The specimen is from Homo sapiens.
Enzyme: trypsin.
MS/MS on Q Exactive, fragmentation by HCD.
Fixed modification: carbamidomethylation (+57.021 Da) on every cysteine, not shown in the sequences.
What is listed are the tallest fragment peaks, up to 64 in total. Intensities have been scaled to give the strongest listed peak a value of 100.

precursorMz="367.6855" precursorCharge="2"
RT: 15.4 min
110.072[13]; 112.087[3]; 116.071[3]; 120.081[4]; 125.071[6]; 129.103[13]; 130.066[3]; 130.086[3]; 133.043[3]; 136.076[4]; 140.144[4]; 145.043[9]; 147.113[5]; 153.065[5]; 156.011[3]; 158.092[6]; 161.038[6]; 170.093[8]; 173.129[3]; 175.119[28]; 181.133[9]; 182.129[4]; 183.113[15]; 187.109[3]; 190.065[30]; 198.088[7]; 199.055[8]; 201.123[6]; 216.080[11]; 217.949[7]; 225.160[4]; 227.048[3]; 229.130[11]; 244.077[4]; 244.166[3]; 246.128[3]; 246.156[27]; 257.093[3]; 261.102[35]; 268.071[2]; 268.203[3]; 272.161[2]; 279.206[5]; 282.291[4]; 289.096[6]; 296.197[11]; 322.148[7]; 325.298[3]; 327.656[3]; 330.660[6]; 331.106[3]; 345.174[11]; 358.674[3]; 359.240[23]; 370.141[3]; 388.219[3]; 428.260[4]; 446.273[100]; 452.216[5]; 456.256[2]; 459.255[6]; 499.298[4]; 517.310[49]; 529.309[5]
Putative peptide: CGALASR [speculative, 25%]
Observed mass: 733.356 Da
What each peak is: Imm-R-NH3 = 112.09; a1 = 133.04; y1-NH3 = 158.09; y1 = 175.12; a2 = 190.07; a3 = 261.10; LAS internal = 272.16; b3 = 289.10; precursor-H2O(2+) = 358.67; y4-H2O = 428.26; y4 = 446.27; y5-H2O = 499.30; y5 = 517.31